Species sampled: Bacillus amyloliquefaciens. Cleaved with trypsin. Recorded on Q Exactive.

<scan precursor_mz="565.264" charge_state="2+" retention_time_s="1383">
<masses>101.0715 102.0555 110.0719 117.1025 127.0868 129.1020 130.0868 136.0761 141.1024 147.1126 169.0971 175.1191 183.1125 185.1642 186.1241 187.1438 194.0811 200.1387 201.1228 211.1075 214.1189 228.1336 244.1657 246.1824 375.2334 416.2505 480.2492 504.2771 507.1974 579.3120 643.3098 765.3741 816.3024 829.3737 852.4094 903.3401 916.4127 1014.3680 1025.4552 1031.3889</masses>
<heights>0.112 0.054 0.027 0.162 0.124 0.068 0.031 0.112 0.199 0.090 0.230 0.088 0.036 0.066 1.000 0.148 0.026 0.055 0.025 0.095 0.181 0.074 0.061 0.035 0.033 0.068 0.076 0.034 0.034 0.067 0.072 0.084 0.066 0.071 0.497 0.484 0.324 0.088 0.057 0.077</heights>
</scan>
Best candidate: NVSGEYSM(ox)VK
Confidence in the match: 99%
Molecular formula: C47H76N12O18S
Calculated mass: 1128.5121 Da
Intensity explained: 54%
Bonds covered: 6 of 9
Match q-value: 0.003
Peptide ends: one end was not made by the enzyme
Peak labels:
102.0555  imm(E)
129.1020  y1-H2O
130.0868  y1-NH3
136.0761  imm(Y)
147.1126  y1
186.1241  a2
214.1189  b2
246.1824  y2
416.2505  y4-CH4SO
480.2492  y4
579.3120  y5-CH4SO
643.3098  y5
765.3741  y7-CH4SO
829.3737  y7
852.4094  y8-CH4SO
916.4127  y8